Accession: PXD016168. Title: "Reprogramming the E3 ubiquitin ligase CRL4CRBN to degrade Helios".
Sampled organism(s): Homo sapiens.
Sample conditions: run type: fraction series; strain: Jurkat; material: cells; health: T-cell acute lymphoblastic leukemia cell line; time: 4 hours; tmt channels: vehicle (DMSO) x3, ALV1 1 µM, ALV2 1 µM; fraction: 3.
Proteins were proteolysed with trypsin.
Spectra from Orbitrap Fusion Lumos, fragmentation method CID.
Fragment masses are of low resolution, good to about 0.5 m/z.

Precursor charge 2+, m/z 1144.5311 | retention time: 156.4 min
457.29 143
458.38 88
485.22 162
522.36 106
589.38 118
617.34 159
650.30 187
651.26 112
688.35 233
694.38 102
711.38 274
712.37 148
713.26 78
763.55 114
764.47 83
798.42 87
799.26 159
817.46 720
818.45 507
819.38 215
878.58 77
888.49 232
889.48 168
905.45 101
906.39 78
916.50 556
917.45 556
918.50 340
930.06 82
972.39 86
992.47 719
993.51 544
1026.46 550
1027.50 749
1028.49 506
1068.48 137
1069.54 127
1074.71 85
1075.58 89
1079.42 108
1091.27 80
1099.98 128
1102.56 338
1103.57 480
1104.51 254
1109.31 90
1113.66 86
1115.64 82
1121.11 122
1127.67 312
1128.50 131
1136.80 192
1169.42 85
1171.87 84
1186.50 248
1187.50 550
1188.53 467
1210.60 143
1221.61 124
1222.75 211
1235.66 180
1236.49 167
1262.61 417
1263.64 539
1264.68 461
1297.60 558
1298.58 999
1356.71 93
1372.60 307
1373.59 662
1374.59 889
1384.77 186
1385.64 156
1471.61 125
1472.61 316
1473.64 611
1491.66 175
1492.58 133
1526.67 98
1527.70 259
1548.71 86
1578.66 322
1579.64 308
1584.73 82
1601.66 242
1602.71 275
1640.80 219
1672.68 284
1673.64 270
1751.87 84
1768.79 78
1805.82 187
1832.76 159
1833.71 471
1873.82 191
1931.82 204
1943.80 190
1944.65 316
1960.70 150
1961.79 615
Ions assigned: 457.29 = b2, 485.22 = y3, 589.38 = a3, 617.34 = b3, 688.35 = b4, 694.38 = y5-NH3, 711.38 = y5, 712.37 = y5 iso1, 798.42 = y6, 817.46 = b5, 888.49 = a6, 916.50 = b6, 1026.46 = y8, 1102.56 = b7, 1186.50 = y9, 1262.61 = b8, 1372.60 = y10, 1471.61 = y11, 1473.64 = b10-NH3
Leading candidate: [TMT6plex]-VQC[Carbamidomethyl]AEVWC[Carbamidomethyl]PMSPEFYR (firm, 99%)
Mods: a TMT 6/10/11-plex tag on the N-terminus, carbamidomethylation on C3 and carbamidomethylation on C8; Calculated monoisotopic mass: 2287.0427 Da; Precursor error: +2.2 ppm; Explained intensity: 21%; Protein: General transcription and DNA repair factor IIH helicase/translocase subunit XPB (ERCC3, P19447); Residues: 505-520; Precursor neutral mass: 2287.048 Da; Residues the ladder does not order: V1-Q2, P9-M10, P12-E13, F14-R16